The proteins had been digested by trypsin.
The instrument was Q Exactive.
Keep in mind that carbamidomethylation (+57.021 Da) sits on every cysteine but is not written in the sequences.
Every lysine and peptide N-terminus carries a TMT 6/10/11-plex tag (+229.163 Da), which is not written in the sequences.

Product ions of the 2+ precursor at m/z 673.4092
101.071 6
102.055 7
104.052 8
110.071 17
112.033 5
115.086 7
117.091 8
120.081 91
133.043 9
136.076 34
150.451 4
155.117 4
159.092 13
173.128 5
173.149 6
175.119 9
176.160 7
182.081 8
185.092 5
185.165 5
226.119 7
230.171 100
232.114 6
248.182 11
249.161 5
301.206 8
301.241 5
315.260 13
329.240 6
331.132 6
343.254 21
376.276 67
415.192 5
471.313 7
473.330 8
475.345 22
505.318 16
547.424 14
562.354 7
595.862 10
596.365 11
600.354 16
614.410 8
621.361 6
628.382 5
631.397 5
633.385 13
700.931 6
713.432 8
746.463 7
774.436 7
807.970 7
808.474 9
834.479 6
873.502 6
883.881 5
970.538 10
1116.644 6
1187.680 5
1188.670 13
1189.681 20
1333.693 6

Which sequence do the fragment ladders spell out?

With a charge of 2+, the precursor at m/z 673.4092 amounts to 1344.804 Da as a neutral molecule.

Series: y; read from: C-terminus; start: water plus a proton (19.018):
y1 376.276: +357.258 = K(+229.16)
y2 505.318: +129.042 = E
y3 633.385: +128.067 = Q
y4 746.463: +113.078 = L/I
End of the y ladder to MH+: 599.35 = an open gap

The b ions, taken from the N-terminus, build up from a proton (1.007):
b1 343.254: +342.247 = L/I with the terminal +229.16
b2 471.313: +128.059 = Q
b3 600.354: +129.041 = E
b4 713.432: +113.078 = L/I
b6 970.538: +257.106 = a gap that could be A + W, or E + Q
From the last b ion to the whole peptide (MH+, less water): 357.26 = K(+229.16)

We match the spectrum to LQELQEK, calculated mass 1344.802 Da. The ladders do not distinguish L from I.

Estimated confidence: confident, 99%
Peak assignments: 376.28 is y1, 505.32 is y2, 633.39 is y3, 746.46 is y4, 343.25 is b1, 471.31 is b2, 600.35 is b3, 713.43 is b4, 970.54 is b6, 315.26 is a1, 101.07 is imm. Q, 102.06 is imm. E, 230.17 is whole tag